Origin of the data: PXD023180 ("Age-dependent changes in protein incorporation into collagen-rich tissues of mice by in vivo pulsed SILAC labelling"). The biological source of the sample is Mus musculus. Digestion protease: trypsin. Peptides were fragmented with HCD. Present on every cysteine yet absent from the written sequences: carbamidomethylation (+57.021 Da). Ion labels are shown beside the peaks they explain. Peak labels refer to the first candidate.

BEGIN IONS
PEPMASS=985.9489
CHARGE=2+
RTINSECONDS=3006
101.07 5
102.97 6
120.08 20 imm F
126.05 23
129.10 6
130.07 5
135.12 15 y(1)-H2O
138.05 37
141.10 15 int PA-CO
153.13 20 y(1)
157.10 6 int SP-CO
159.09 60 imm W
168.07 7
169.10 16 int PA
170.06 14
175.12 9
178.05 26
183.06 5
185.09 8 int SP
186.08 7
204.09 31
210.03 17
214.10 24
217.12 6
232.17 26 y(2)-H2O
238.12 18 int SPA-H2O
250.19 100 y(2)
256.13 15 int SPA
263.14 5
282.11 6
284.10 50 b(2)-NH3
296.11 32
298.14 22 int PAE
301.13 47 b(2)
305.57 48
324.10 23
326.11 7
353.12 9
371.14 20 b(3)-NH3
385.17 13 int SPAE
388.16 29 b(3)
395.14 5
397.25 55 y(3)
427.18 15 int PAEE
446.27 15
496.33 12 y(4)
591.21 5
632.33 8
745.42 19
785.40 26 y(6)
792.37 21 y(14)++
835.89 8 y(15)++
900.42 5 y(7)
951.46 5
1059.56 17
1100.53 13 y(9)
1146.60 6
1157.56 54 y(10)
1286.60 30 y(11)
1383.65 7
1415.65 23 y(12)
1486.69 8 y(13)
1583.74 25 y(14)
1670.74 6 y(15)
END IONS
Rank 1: WNSPAEEGLSDCEVFPK(+6)
Confidence in the match: almost certain
PTMs: a heavy SILAC label on K17 | Organism: Mus musculus | Neutral mass: 1969.883 Da | Order not shown by the fragments: W1-N2, L9-S10, C12-E13